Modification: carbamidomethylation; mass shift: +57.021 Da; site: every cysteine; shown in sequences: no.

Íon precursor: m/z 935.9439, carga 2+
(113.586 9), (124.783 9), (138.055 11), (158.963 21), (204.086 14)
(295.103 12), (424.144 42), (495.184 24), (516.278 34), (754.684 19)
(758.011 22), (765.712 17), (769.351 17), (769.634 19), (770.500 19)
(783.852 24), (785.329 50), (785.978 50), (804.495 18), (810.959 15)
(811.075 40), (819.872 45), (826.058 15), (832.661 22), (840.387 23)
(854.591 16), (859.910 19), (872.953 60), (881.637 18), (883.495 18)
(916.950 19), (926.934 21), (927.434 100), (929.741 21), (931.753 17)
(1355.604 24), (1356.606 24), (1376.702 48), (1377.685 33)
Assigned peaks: 516.278 = y5, 1376.702 = y13, 295.103 = b2 +(fo)-HE, 424.144 = b3 +E, 495.184 = b4 +A, 1355.604 = b12, 783.852 = b14^2+ +PN, 926.934 = precursor-H2O^2+, 927.434 = precursor-NH3^2+, 1356.606 = b12 13C
Proposed sequence: (fo)-HEEAPGHRPTTNPNASK
Conf.: tentative

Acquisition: The sample is from Homo sapiens. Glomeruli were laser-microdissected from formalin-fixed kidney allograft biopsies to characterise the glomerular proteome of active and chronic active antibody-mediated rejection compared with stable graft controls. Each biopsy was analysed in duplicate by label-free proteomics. Sample details: material: laser-microdissected glomeruli from FFPE kidney allograft biopsy. Peptides were produced with trypsin as the protease. Instrument | Orbitrap Fusion Lumos.